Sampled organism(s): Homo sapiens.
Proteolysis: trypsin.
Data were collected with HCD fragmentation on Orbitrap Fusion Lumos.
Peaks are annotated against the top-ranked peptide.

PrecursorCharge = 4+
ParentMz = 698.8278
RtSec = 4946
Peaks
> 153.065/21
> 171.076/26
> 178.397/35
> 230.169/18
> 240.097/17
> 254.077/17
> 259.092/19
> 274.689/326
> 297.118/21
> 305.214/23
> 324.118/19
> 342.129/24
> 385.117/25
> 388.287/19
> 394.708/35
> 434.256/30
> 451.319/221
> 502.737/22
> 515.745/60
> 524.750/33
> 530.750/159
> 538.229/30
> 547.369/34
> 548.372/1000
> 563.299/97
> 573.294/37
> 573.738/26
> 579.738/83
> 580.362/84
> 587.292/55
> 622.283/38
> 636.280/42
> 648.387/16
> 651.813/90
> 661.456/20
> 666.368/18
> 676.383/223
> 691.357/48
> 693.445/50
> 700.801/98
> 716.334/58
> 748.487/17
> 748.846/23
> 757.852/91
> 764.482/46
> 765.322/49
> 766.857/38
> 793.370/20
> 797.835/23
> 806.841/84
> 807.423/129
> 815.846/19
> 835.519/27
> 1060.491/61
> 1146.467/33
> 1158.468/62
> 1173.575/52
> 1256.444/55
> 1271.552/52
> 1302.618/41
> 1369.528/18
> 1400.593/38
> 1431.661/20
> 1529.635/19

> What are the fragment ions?
int EE at 259.09; y2++ at 274.69; intact tag at 305.21; b1 at 434.26; y1 at 451.32; y2 at 548.37; b2 at 563.30; a3 at 648.39; y3 at 661.46; b3 at 676.38; y4 at 748.49; b4 at 807.42; b7-H3PO4 at 1158.47; b7 at 1256.44; b8-H3PO4 at 1271.55; b8 at 1369.53; b9-H3PO4 at 1400.59; b10-H3PO4 at 1529.64

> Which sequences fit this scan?
[TMTpro]-EELMS[Phospho]S[Phospho]DLEETAGSTSIPK[TMTpro], 99%

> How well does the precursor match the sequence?
+1.7 ppm, based on a calculated m/z of 698.8266.